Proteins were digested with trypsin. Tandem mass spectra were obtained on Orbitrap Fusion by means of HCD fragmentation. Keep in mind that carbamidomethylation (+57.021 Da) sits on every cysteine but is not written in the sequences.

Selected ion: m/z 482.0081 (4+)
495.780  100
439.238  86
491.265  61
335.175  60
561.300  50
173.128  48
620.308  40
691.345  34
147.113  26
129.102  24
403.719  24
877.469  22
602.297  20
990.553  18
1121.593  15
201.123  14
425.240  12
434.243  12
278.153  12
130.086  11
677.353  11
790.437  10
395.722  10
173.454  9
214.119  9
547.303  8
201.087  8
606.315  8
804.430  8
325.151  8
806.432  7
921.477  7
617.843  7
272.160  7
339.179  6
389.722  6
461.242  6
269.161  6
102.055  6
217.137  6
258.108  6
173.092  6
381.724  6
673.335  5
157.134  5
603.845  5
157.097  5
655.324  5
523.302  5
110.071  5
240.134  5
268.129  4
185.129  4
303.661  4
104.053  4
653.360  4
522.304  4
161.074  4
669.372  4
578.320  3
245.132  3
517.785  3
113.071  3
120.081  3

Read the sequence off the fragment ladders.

The neutral mass is 1924.003 Da for the 4+ precursor at m/z 482.0081.

y-ion series, C-terminus onward, starting at 19.018 (water plus a proton):
y1 147.113: +128.095 = K
y2 278.153: +131.040 = M
y3 335.175: +57.022 = G
y4 434.243: +99.068 = V
y5 491.265: +57.022 = G
y6 620.308: +129.043 = E
y7 691.345: +71.037 = A
y8 804.430: +113.085 = L/I
Remaining mass between the last y ion and MH+: 1120.58 = an unresolved gap

Start at 1.007 (a proton) and follow the b series from the N-terminus:
b2 201.123: +200.116 = a gap that fits L/I + S, or T + V (order open)
b3 272.160: +71.037 = A
b5 522.304: +250.144 = a gap that fits H + L/I (order open)
b6 669.372: +147.068 = F
b7 806.432: +137.060 = H
b8 877.469: +71.037 = A
b9 990.553: +113.084 = L/I
b10 1121.593: +131.040 = M

Partial sequence: <gap 200.116>A<gap 250.144>FHALMLAEGVGMK. Leu and Ile weigh the same, so both are written L.

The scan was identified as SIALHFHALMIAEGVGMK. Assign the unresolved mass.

- SI: calculated 200.116, observed 200.116
- LH: calculated 250.143, observed 250.144
Its calculated mass is 1924.006 Da, and the precursor gives 1924.003.

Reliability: 99%
Fragment annotation:
102.055 → E immonium
104.053 → M immonium
110.071 → H immonium
120.081 → F immonium
129.102 → y1-H2O
130.086 → y1-NH3
147.113 → y1
157.097 → int. GV
157.134 → int. IA-CO
173.092 → int. AE-CO
173.128 → a2
185.129 → int. IA
201.087 → int. AE
201.123 → b2
214.119 → int. GVG
217.137 → int. LM-CO
245.132 → int. LM
258.108 → int. AEG
272.160 → b3
278.153 → y2
335.175 → y3
403.719 → b7 2+
434.243 → y4
439.238 → b8 2+
491.265 → y5
495.780 → b9 2+
522.304 → b5
561.300 → b10 2+
602.297 → y6-H2O
617.843 → b11 2+
620.308 → y6
653.360 → b12 2+
669.372 → b6
673.335 → y7-H2O
691.345 → y7
804.430 → y8
806.432 → b7
877.469 → b8
990.553 → b9
1121.593 → b10